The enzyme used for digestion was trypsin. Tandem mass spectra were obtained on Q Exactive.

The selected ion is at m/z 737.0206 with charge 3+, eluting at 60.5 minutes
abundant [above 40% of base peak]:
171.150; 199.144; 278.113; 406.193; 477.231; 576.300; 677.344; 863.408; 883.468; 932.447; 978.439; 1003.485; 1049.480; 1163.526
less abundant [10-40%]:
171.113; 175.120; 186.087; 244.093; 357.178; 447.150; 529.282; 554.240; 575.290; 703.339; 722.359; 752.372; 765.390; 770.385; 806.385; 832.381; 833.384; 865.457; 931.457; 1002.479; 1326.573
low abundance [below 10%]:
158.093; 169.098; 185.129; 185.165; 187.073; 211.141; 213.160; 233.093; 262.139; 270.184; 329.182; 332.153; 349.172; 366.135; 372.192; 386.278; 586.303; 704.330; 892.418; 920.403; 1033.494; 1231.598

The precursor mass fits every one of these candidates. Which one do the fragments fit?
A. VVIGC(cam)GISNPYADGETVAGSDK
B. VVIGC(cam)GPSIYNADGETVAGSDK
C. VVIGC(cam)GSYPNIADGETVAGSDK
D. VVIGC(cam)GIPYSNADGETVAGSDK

B, sequence VVIGC(cam)GPSIYNADGETVAGSDK.

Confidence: 0.99
Fragment ions: {"internal-NA-CO": 158.093, "internal-IG": 171.113, "a2": 171.150, "internal-VI-CO": 185.165, "internal-NA": 186.087, "internal-AD": 187.073, "b2": 199.144, "internal-VI": 213.160, "internal-ADG": 244.093, "y2": 262.139, "internal-YN": 278.113, "internal-TVAG": 329.182, "y3": 349.172, "y4": 406.193, "y5": 477.231, "b5": 529.282, "y6": 576.300, "b6": 586.303, "y7": 677.344, "b8-H2O": 752.372, "b8": 770.385, "y8": 806.385, "y17-NH3^2": 832.381, "y9": 863.408, "b9-H2O": 865.457, "b9": 883.468, "y10": 978.439, "y11": 1049.480, "y12": 1163.526, "b12": 1231.598, "y13": 1326.573}